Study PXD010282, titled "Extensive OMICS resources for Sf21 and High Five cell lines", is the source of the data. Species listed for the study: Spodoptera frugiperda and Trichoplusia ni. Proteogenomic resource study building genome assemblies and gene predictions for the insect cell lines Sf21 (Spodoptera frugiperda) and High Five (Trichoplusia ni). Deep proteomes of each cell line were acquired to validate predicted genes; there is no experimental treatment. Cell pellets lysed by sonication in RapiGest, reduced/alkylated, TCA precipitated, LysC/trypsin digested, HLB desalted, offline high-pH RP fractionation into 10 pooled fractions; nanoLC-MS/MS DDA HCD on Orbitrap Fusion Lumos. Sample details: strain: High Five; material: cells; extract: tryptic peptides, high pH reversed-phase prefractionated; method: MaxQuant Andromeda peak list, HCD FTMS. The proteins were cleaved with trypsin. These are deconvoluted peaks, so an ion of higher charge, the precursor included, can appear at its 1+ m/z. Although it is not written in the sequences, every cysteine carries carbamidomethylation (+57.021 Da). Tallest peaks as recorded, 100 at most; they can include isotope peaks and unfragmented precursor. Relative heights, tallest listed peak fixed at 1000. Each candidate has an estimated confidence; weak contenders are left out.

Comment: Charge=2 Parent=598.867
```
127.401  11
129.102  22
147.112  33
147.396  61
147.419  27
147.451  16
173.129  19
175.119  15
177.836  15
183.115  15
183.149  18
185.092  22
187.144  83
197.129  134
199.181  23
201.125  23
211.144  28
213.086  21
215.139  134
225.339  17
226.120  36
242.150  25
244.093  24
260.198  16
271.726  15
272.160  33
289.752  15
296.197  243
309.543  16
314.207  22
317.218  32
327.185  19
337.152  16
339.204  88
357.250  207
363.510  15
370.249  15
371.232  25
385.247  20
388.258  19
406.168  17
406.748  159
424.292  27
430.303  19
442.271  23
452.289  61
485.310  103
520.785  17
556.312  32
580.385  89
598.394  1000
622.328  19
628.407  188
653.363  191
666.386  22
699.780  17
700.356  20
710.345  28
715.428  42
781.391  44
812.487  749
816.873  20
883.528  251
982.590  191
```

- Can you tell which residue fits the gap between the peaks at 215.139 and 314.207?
  The two peaks differ by 99.068; this matches valine (V), residue mass 99.068.

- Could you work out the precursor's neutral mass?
  1195.719 Da, obtained as 2 × (m/z − 1.00728).

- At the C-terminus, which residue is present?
  The residue is lysine (K).

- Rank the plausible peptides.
  LTVAPSPTLGIK, almost certain, 99%

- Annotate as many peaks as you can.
  y1-H2O 129.102; y1 147.112; int. TV-CO 173.129; int. PS 185.092; a2 187.144; b2-H2O 197.129; int. TV 201.125; b2 215.139; y2 260.198; int. TVA 272.160; b3-H2O 296.197; b3 314.207; y3 317.218; a4 357.250; b4 385.247; y8²⁺ 406.748; y4 430.303; y9²⁺ 442.271; y6 628.407; b7 666.386; y7 715.428; y8 812.487; y9 883.528; y10 982.590

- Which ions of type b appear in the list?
  b2, b3, b4 and b7.

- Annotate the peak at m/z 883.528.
  At m/z 883.528: y9, corresponding to the last 9 residues (APSPTLGIK), charge 1+.